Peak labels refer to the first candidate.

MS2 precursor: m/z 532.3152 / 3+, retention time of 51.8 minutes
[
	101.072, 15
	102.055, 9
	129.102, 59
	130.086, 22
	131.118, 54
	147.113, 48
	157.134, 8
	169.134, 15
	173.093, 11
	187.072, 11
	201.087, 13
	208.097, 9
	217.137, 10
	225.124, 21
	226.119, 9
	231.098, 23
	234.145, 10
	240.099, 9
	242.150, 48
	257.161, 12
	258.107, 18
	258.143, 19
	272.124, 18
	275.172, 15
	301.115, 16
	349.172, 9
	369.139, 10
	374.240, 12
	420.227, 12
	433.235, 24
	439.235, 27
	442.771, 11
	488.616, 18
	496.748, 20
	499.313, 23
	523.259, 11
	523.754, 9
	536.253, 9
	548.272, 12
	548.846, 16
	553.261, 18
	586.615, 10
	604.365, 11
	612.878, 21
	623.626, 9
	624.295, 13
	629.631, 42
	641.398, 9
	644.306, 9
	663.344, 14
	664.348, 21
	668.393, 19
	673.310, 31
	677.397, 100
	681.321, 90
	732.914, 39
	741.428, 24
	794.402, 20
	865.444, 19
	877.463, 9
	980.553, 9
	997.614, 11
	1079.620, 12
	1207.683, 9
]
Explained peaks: 147.113 y1 +K, 275.172 y2 +Q, 374.240 y3 +V, 641.398 y6 +PAV, 442.771 y8++ +SR, 997.614 y9 +L, 499.313 y9++, 548.846 y10++ +V, 612.878 y11++ +Q, 677.397 y12++ +E, 741.428 y13++ +Q, 242.150 b2 +LQ, 129.102 y1-H2O, 130.086 y1-NH3, 257.161 y2-H2O, 258.143 y2-NH3, 604.365 y11-NH3++, 668.393 y12-H2O++, 732.914 y13-NH3++, 225.124 b2-NH3, 101.072 imm. Q, 102.055 imm. E
Likeliest peptide: LQEQVLSRPAVVQK [0.99]
PTMs: none
Elemental formula: C70H123N21O21
Calculated mass: 1593.9202 Da
Precursor mass error: +2.2 ppm
Explained intensity: 44%
Bonds covered: 10 of 13
From protein: Large ribosomal subunit protein bL28m (Mrpl28, Q9D1B9)
Location: 238-251
Organism: Mus musculus
Neutral mass: 1593.924 Da

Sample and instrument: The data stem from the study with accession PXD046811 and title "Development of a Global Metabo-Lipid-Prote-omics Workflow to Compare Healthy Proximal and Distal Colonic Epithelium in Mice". Species: Mus musculus. Experimental condition: genotype: wild type; health: healthy. Proteins were cut into peptides with trypsin. Instrument: Q Exactive HF-X (fragmentation by HCD).